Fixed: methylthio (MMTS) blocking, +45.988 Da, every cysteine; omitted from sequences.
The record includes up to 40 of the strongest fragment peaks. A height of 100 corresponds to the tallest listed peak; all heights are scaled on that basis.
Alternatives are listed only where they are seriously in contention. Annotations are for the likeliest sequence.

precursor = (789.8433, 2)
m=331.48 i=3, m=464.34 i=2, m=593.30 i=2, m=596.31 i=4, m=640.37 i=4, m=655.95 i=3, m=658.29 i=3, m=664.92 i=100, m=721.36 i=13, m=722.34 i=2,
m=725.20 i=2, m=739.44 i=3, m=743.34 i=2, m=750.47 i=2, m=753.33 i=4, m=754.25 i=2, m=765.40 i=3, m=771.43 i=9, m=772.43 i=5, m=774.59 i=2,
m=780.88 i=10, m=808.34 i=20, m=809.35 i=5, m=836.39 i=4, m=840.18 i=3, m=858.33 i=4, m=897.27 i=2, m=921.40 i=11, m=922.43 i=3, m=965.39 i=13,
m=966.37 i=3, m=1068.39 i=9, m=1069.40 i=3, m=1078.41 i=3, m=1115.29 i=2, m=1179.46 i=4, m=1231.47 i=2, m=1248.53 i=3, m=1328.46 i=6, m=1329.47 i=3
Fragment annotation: 464.34 is y4 | 593.30 is y5 | 640.37 is b5-H2O | 658.29 is b5 | 664.92 is y12++ | 721.36 is y7 | 722.34 is y7 M+1 | 739.44 is y13++ | 743.34 is a6 | 753.33 is b6-H2O | 754.25 is b6-H2O M+1 | 771.43 is b6 | 772.43 is b6 M+1 | 780.88 is p-H2O++ | 808.34 is y8 | 809.35 is y8 M+1 | 840.18 is b7-H2O | 858.33 is b7 | 897.27 is b8-H2O | 921.40 is y9 | 922.43 is y9 M+1 | 1068.39 is y10 | 1069.40 is y10 M+1 | 1115.29 is b10 | 1231.47 is y11 | 1328.46 is y12 | 1329.47 is y12 M+1
Putative IDs:
#1 TCPYFISGAESTEK (confidence 99%)
PTMs: only the fixed ones
Chemical formula: C68H103N15O24S2
Monoisotopic mass: 1577.6742 Da
Share of listed intensity explained: 83%
Backbone bonds with an ion: 9 of 13
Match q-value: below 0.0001
Protein: PDZ and LIM domain protein Zasp (BEMITA_LOCUS6329, A0A9P0CF36)
Position in protein: 1264-1277
Precursor neutral mass: 1577.672 Da
Residues the ladder does not order: G8-A9, S11-K14

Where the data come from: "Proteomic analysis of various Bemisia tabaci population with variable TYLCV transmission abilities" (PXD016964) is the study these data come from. Sample: Bemisia tabaci. Enzymatic digestion was performed using trypsin. The instrument in this experiment was LTQ Orbitrap Velos. MS2 resolution: low (0.5 m/z tolerance).